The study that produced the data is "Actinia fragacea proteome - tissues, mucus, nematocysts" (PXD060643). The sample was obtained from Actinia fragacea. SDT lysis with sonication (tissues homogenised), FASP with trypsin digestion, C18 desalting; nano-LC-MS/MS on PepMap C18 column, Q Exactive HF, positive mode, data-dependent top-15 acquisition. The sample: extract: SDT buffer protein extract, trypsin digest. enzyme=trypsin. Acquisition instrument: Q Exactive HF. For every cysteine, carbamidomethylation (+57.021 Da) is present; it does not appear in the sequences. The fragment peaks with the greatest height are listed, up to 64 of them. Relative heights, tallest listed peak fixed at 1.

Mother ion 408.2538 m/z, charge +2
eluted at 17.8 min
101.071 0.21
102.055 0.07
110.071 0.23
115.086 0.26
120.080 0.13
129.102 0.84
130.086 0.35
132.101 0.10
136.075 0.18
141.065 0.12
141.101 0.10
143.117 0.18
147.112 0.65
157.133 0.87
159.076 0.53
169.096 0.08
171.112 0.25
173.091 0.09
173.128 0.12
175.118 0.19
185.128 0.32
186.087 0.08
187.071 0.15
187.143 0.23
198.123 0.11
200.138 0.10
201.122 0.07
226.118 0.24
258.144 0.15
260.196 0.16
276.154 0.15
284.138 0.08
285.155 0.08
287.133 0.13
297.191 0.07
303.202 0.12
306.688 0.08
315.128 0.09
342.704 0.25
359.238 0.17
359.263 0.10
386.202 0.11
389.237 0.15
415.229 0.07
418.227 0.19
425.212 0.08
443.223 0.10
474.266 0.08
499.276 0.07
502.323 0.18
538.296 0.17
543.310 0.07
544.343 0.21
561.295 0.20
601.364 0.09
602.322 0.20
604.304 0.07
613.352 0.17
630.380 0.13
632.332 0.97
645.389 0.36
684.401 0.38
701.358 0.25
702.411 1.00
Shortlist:
  LGTGQVIK	0.98
PTMs: none
Elemental formula: C36H66N10O11
Calculated monoisotopic mass: 814.4913 Da
Share of listed intensity explained: 39%
Cleavages seen: 6 of 7
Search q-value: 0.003
Measured neutral mass: 814.493 Da
Cleavage: one end was not made by the enzyme
Stretches of unproven order: G4-Q5
Assignments:
101.071 imm. Q
129.102 y1-H2O
130.086 y1-NH3
143.117 a2
147.112 y1
171.112 b2
260.196 y2
285.155 internal GQV
287.133 internal TGQ
342.704 y7-H2O^2
359.263 y3
386.202 internal TGQV
538.296 b6-H2O
544.343 y5
645.389 y6
684.401 y7-H2O
702.411 y7